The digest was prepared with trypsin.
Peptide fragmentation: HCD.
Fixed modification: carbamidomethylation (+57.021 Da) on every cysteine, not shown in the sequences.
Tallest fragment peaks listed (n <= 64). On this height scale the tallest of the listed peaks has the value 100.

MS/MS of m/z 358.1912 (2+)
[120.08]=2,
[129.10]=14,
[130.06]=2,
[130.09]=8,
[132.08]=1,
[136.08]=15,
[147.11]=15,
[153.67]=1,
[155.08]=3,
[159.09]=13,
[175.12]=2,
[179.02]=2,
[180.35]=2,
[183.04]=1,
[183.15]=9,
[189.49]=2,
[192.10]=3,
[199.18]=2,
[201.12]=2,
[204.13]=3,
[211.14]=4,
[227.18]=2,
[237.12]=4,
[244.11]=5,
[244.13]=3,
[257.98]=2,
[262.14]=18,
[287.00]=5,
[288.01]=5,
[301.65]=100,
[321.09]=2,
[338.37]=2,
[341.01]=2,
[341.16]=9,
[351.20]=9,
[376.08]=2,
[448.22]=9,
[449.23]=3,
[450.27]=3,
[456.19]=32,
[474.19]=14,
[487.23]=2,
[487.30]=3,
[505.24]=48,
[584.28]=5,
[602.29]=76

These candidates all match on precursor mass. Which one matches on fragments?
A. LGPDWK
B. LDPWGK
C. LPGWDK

Answer: C, LPGWDK. Count of matched b and y ions: 4 for A, 4 for B and 7 for C.

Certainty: firm
Ions assigned: y1-H2O = 129.10, y1-NH3 = 130.09, y1 = 147.11, PG internal = 155.08, W immonium = 159.09, a2 = 183.15, b2 = 211.14, GW internal = 244.11, y2-H2O = 244.13, y2 = 262.14, y5++ = 301.65, PGW internal = 341.16, y3 = 448.22, PGWD internal = 456.19, y4-H2O = 487.23, y4 = 505.24, y5-H2O = 584.28, y5 = 602.29